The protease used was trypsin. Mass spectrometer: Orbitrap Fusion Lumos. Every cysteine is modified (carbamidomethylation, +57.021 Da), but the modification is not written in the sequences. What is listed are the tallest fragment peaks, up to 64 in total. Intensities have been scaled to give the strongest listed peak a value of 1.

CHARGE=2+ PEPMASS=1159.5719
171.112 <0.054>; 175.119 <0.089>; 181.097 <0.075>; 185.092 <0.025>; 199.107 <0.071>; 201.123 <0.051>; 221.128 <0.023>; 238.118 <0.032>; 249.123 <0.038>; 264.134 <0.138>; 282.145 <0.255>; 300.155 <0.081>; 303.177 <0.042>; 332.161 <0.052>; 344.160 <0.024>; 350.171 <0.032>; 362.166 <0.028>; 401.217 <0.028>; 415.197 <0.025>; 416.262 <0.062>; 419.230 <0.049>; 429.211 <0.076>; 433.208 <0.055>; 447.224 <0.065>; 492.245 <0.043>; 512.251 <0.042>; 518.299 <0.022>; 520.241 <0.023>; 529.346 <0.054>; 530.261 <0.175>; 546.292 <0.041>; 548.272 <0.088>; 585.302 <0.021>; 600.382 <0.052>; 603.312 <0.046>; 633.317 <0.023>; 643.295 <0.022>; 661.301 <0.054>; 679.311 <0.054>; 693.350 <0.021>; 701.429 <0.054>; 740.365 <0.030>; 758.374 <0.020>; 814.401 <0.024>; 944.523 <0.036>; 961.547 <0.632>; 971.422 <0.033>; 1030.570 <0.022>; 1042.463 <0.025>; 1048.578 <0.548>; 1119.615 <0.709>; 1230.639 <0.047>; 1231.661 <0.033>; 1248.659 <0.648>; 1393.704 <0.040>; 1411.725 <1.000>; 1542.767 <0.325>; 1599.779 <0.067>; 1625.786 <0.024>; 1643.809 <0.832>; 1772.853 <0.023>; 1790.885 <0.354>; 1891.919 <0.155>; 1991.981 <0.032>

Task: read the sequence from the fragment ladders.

Precursor: m/z 1159.5719; charge: 2+; neutral mass: 2317.129 Da.

The y series is read from the C-terminus and starts from water plus a proton (19.018):
y1 175.119: +156.101 = R
y2 303.177: +128.058 = Q
y3 416.262: +113.085 = L/I
y4 529.346: +113.084 = L/I
y5 600.382: +71.036 = A
y6 701.429: +101.047 = T
y8 961.547: +260.118 = a gap that may be L/I + M(+15.99), or P + Y (this step gives no order)
y9 1048.578: +87.031 = S
y10 1119.615: +71.037 = A
y11 1248.659: +129.044 = E
y12 1411.725: +163.066 = Y
y13 1542.767: +131.042 = M
y14 1643.809: +101.042 = T
y15 1790.885: +147.076 = F
y16 1891.919: +101.034 = T
From the final y ion to the full peptide (MH+): 426.22 = a gap (residues unknown)

From these steps alone: <gap 426.22>TFTMYEAS<gap 260.118>TALLQR. Leu and Ile weigh the same, so both are written L.

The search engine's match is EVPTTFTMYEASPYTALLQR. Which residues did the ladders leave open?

EVPT weighs 426.211, for the gap of 426.22.
PY weighs 260.116, for the gap of 260.118.
Total: 2317.130 Da calculated, 2317.129 Da from the precursor.

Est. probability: 99%
Peak assignments: 1411.725: y12 | 1643.809: y14 | 1119.615: y10 | 1248.659: y11 | 961.547: y8 | 1048.578: y9 | 1790.885: y15 | 1542.767: y13 | 282.145: internal PTT-H2O | 1891.919: y16 | 175.119: y1 | 548.272: internal PTTFT | 300.155: internal PTT | 181.097: internal PT-H2O | 199.107: internal PT | 447.224: internal PTTF | 416.262: y3 | 433.208: internal PYTA | 701.429: y6 | 171.112: internal PT-CO | 529.346: y4 | 679.311: internal PTTFTM | 332.161: internal TTF-H2O | 600.382: y5 | 201.123: a2 | 1230.639: y11-H2O | 303.177: y2 | 546.292: internal PYTAL | 1393.704: y12-H2O | 249.123: internal TF | 944.523: y8-NH3 | 350.171: internal TTF | 185.092: internal SP | 1625.786: y14-H2O | 1772.853: y15-H2O | 221.128: internal TF-CO | 1030.570: y9-H2O | 758.374: b7-H2O